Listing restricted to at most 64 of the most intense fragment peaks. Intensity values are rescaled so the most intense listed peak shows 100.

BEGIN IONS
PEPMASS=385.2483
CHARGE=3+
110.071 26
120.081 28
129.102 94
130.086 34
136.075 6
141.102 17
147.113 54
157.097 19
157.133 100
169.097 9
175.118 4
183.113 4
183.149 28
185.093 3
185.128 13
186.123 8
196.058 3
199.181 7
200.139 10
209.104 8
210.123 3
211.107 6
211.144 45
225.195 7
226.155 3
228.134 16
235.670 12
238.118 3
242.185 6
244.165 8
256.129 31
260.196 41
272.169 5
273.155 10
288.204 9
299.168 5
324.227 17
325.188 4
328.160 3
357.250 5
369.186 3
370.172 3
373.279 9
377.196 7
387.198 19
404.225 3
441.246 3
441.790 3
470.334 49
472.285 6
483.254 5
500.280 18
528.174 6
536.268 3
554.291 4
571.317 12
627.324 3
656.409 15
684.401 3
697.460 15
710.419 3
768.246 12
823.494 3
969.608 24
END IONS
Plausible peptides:
- AISK(cam)NLPLLK | 90%
Formula: C53H96N14O14; Precursor mass error: +0.0 ppm; Explained intensity: 70%; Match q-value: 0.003; Neutral mass: 1152.723 Da; Residues the ladder does not order: A1-I2
Peaks accounted for:
157.133,a2
129.102,y1-H2O
147.113,y1
470.334,y4
211.144,int. LP
260.196,y2
130.086,y1-NH3
183.149,int. LP-CO
969.608,y8
387.198,int. SK(cam)N
500.280,int. ISK(cam)N
324.227,int. LPL
228.134,int. NL
697.460,y6
656.409,a6
185.128,b2
571.317,b5
235.670,y4++
200.139,int. NL-CO
273.155,int. SK(cam)
373.279,y3
244.165,a3
242.185,y2-H2O
554.291,b5-NH3
325.188,int. NLP
441.790,y7++
369.186,int. SK(cam)N-H2O
684.401,b6

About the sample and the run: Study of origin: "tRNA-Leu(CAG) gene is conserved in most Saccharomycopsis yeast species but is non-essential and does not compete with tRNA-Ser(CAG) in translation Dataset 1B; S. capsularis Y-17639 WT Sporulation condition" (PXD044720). The sample was obtained from Saccharomycopsis capsularis. Experimental condition: strain: Y-17639; genotype: wild type; material: cells; medium: YM agar; time: 24 days; condition: sporulation. The proteins underwent trypsin digestion. Measurements were performed with Q Exactive as the instrument. Processing: isotope clusters collapsed and converted to charge 1; other peaks left as measured.